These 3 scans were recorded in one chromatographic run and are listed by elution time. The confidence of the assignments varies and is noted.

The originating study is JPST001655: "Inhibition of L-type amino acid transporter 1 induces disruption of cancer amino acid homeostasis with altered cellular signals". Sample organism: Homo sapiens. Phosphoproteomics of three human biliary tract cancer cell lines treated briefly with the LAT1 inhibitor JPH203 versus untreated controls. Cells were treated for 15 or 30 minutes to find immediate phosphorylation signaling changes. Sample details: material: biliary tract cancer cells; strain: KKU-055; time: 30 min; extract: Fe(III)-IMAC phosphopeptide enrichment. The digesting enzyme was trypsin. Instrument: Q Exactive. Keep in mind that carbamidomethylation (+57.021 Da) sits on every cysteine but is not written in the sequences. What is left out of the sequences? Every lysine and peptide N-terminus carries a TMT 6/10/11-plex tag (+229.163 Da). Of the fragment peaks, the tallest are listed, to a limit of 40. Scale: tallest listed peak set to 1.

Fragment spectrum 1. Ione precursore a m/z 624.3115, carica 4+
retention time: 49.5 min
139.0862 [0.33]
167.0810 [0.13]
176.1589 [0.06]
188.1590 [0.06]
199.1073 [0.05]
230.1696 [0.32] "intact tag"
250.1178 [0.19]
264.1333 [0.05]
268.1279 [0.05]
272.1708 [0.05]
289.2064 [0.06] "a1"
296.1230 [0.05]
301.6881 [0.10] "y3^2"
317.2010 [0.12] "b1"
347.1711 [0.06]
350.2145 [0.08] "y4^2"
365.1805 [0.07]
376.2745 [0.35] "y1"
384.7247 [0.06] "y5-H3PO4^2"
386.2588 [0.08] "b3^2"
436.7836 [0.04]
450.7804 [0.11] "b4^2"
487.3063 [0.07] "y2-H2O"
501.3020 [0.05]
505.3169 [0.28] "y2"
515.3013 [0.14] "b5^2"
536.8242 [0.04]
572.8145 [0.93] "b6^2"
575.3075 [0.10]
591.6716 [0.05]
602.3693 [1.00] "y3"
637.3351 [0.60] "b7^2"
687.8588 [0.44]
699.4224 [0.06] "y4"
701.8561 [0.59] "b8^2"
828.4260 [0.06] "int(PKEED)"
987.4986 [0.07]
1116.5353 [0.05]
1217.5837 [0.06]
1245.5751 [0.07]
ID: SPKEEDEEPES(ph)PPEK (prob. 0.99)
Calculated mass: 2493.2132 Da; Error: +1.5 ppm; From protein: Nuclear ubiquitous casein and cyclin-dependent kinase substrate 1 (NUCKS1, Q9H1E3); Protein positions: 204-218; Protein's organism: Homo sapiens

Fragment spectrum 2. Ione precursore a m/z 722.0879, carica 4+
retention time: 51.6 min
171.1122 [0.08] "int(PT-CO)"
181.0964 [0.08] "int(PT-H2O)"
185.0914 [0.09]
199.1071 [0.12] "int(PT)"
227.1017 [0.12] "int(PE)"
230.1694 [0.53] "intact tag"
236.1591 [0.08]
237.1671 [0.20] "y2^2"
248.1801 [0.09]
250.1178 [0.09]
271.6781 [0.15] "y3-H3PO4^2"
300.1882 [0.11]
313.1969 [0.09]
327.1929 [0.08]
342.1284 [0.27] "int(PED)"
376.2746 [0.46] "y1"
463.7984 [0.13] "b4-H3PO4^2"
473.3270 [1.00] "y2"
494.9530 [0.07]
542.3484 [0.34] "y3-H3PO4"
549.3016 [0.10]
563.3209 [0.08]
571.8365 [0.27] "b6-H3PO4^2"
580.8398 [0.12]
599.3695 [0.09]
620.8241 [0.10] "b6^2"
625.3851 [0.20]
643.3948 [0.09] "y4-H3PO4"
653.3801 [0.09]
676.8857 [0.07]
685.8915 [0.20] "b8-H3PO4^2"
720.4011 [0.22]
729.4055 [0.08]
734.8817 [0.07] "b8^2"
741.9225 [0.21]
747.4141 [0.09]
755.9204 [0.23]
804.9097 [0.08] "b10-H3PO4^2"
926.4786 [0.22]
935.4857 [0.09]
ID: RKNS(ph)TDLDS(ph)APEDPTS(ph)PK (prob. 0.70) or RKNS(ph)TDLDSAPEDPT(ph)S(ph)PK (prob. 0.25)
The site of the modification is ambiguous.
From protein: Protein capicua homolog (CIC, Q96RK0); Protein positions: 2303-2320; Protein's organism: Homo sapiens

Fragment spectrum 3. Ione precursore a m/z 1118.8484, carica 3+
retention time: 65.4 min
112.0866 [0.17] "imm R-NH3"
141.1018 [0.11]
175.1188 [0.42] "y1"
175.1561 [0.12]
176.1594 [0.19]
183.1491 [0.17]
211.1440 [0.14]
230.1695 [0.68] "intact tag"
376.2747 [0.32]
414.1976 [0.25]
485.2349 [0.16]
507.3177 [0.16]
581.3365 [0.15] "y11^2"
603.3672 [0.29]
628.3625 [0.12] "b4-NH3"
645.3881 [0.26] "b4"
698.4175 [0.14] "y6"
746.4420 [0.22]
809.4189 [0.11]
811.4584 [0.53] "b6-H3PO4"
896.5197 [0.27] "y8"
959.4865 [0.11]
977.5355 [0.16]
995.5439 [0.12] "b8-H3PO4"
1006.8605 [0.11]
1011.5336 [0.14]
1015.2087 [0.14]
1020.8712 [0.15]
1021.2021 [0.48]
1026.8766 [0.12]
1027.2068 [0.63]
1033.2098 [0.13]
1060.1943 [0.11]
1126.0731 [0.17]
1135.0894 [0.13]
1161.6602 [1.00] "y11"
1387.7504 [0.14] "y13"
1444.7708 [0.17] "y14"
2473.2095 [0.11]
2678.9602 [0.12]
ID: SATRPS(ph)PSPERSS(ph)T(ph)GPEPPAPTPLLAER (prob. 0.15) or SATRPS(ph)PSPERS(ph)ST(ph)GPEPPAPTPLLAER (prob. 0.15) or SATRPSPS(ph)PERSS(ph)T(ph)GPEPPAPTPLLAER (prob. 0.10) or SATRPSPS(ph)PERS(ph)ST(ph)GPEPPAPTPLLAER (prob. 0.10)
The site of the modification is ambiguous.